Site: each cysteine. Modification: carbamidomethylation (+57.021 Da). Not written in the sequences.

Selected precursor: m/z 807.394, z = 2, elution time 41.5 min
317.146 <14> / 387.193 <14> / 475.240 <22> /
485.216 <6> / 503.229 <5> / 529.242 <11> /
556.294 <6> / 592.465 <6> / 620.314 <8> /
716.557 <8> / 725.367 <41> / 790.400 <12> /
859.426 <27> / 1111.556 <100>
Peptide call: STAGWPAAFPVFEPH
Match confidence: probable
Molecular formula: C78H104N18O20 | Calculated mass: 1612.7674 Da | Explained intensity: 63% | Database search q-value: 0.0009 | Precursor neutral mass: 1612.773 Da | Order taken from the database: S1-G4, P6-F9, P10-V11, F12-H15
Peak annotations: b(4) = 317.146, b(5)-H2O = 485.216, b(5) = 503.229, y(4) = 529.242, y(6) = 725.367, y(10) = 1111.556

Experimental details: organism=Arabidopsis thaliana. Sample details: strain: Col-0; time: 2.5 weeks growth; medium: soil, 16 hour photoperiod. The digestion used trypsin. MS instrument: Q Exactive.